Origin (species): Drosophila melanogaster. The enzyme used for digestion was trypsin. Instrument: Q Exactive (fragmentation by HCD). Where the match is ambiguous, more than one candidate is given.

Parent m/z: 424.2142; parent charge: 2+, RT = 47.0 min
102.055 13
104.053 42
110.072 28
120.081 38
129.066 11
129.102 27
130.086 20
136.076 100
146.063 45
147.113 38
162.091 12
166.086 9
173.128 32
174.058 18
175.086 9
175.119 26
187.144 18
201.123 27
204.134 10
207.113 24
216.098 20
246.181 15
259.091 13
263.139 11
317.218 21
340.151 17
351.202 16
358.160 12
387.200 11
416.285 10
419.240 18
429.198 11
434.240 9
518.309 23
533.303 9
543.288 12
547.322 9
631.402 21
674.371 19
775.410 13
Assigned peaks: 102.06 [immonium E]; 104.05 [immonium M]; 129.10 [y1-H2O]; 130.09 [y1-NH3]; 146.06 [a1]; 147.11 [y1]; 174.06 [b1]; 246.18 [y2]; 317.22 [y3]; 340.15 [int(EEV-H2O)]; 358.16 [int(EEV)]; 416.29 [y4]; 429.20 [int(EEVA)]; 674.37 [y6]
Candidate: [Acetyl]-MEEVAVK
Probability: 0.99
Chemical formula: C36H62N8O13S
Mass error: -2.2 ppm
Cleavages seen: 5 of 6
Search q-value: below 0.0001
Stretches of unproven order: none